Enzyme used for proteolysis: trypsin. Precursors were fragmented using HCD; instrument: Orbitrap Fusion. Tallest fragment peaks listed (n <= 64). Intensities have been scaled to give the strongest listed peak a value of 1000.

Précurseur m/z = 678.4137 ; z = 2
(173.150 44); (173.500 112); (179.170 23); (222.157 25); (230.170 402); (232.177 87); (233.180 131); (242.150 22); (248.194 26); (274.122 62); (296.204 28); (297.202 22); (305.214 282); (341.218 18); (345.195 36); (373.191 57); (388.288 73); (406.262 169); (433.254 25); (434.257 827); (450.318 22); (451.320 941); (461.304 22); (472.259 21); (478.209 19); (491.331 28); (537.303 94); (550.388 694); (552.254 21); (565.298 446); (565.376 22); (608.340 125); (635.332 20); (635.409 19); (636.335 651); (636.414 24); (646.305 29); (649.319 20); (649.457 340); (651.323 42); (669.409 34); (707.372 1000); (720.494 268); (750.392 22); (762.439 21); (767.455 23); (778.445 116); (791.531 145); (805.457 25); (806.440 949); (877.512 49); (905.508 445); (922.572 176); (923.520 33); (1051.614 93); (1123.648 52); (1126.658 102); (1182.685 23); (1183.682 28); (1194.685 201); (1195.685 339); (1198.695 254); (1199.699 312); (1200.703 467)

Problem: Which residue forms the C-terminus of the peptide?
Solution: The residue is lysine (K).

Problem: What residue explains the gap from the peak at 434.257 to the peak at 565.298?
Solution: Observed 131.041, residue mass 131.040, matched to methionine (M).

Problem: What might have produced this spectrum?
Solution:
1) (tmtpro)-EMAAVVK(tmtpro): 0.99

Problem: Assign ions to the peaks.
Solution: y1 = 451.320; y2 = 550.388; y3 = 649.457; y4 = 720.494; y5 = 791.531; y6 = 922.572; b1 = 434.257; b2 = 565.298; b3 = 636.335; b4 = 707.372; b5 = 806.440; b6 = 905.508; a1 = 406.262; a2 = 537.303; a3 = 608.340; a5 = 778.445; a6 = 877.512; parent-H2O 2+ = 669.409; internal AAV = 242.150; internal MAA = 274.122; internal AAVV = 341.218; internal MAAV = 373.191; tag ion = 305.214

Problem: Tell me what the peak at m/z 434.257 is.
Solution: m/z 434.257 is assigned as b1, that is, the first residue (E), charge 1+.